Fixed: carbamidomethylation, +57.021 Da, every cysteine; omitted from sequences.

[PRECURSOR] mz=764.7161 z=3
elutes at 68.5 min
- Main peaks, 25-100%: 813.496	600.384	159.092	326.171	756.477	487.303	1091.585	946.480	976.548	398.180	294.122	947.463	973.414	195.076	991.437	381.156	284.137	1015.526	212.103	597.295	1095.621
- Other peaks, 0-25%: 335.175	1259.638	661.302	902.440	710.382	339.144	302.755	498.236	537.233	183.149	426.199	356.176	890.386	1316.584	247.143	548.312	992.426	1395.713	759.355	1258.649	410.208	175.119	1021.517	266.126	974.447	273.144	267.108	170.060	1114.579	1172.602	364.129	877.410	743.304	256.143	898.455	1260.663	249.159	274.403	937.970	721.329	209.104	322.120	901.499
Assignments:
  175.12 y1 +R
  487.30 y4 +AQL
  600.38 y5 +L
  756.48 y7 +GV
  813.50 y8 +G
  976.55 y9 +Y
  1091.59 y10 +D
  743.30 b6
  890.39 b7 +F
  991.44 b8 +T
  1316.58 b11 +PLD
  973.41 b8-H2O
  326.17 int(PLD)
Possible peptides:
#1 NYQEHAFTPLDYGGVLAQLR (prob. 0.99)
Elemental formula: C104H154N28O31; Calculated mass: 2291.1335 Da; Intensity explained: 36%; Backbone bonds with an ion: 10 of 19; From protein: SET and MYND domain containing, arthropod-specific, member 6 (SmydA-6, A1ZAP0); Protein positions: 148-167; Measured neutral mass: 2291.126 Da; Order taken from the database: N1-A6, P9-L10, G14-V15, A17-L19
Probably mixed in: NPWPNVDAHSGVLLQYYGMK (3+), giving b2 212.10, y3 335.18, b3 398.18, y4 498.24, y5 661.30, y7 902.44, y8 1015.53, y11 1258.65, y12 1395.71

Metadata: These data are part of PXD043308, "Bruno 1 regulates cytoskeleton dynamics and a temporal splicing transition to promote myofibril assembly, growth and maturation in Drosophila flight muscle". organism=Drosophila melanogaster. Conditions of this sample: material: flight muscle. The digesting enzyme was trypsin. Run on Q Exactive HF, fragmented with HCD.